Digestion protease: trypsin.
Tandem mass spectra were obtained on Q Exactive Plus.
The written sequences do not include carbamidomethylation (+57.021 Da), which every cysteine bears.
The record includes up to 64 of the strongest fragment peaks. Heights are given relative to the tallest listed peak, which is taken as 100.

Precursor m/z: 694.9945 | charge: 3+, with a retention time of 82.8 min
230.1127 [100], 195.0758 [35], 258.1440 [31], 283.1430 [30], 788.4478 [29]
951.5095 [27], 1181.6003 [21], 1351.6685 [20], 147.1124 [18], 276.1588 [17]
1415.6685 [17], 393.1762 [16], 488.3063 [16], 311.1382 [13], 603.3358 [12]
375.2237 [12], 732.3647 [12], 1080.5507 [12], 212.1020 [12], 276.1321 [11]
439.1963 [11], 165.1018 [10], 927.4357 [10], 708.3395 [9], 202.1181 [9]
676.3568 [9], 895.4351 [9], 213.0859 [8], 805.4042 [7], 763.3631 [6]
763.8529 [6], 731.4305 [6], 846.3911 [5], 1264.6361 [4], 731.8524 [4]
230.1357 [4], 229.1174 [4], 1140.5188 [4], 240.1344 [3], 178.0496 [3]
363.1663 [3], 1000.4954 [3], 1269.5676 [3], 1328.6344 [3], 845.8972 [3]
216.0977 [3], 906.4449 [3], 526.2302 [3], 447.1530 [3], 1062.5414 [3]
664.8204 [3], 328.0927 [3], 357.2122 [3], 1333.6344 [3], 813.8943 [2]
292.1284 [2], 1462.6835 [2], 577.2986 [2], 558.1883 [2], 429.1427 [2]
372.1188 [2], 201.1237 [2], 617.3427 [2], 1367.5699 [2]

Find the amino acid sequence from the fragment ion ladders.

Precursor m/z = 694.9945, charge = 3+, neutral mass = 2081.962 Da.

y fragments, read from the C-terminus, starting with one water and one proton (19.018):
y1 147.1124: +128.0946 = K
y2 276.1588: +129.0464 = E
y3 375.2237: +99.0649 = V
y4 488.3063: +113.0826 = L/I
y5 603.3358: +115.0295 = D
y6 731.4305: +128.0947 = K
y7 788.4478: +57.0173 = G
y8 951.5095: +163.0617 = Y
y9 1080.5507: +129.0412 = E
y10 1181.6003: +101.0496 = T
y11 1328.6344: +147.0341 = M(+15.99)
y12 1415.6685: +87.0341 = S
The gap from the last y ion to the whole peptide (MH+) is 667.30, which corresponds to a gap that this step does not resolve

The b series goes from the N-terminus, and its starting value is a proton (1.007):
b2 230.1127: +229.1054 = a gap that could be Q + T
b3 393.1762: +163.0635 = Y

Joining the ladders at b 393.1762 and y 1415.6685: 275.13 = a gap that could be F + Q, or K + M(+15.99)

So far the sequence reads (229.1054 Da)Y(275.13 Da)SM[+15.9949]TEYGKDLVEK, with masses in place of the unread parts. Read L as L or I.

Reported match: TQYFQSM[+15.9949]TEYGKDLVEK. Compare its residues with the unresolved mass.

229.1054 Da is TQ, whose residues add up to 229.106.
275.13 Da is FQ, whose residues add up to 275.127.
Whole peptide: calculated 2081.962 Da, measured 2081.962.

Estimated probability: 0.99
Peaks accounted for: y1 (147.1124), internal-DL-CO (201.1237), a2 (202.1181), b2-H2O (212.1020), b2-NH3 (213.0859), internal-QS (216.0977), internal-DL (229.1174), b2 (230.1127), y2-H2O (258.1440), internal-FQ (276.1321), y2 (276.1588), internal-YF-CO (283.1430), internal-QY (292.1284), internal-YF (311.1382), y3-H2O (357.2122), internal-FQS (363.1663), y3 (375.2237), b3 (393.1762), internal-QYF (439.1963), y4 (488.3063), internal-YFQS (526.2302), y5 (603.3358), y11(2+) (664.8204), y12(2+) (708.3395), y6 (731.4305), y13-H2O(2+) (763.3631), y13-NH3(2+) (763.8529), y7 (788.4478), y14(2+) (845.8972), y15-CH4SO(2+) (895.4351), y15(2+) (927.4357), y8 (951.5095), y9-H2O (1062.5414), y9 (1080.5507), y10 (1181.6003), y11-CH4SO (1264.6361), y11 (1328.6344), y12-CH4SO (1351.6685), y12 (1415.6685)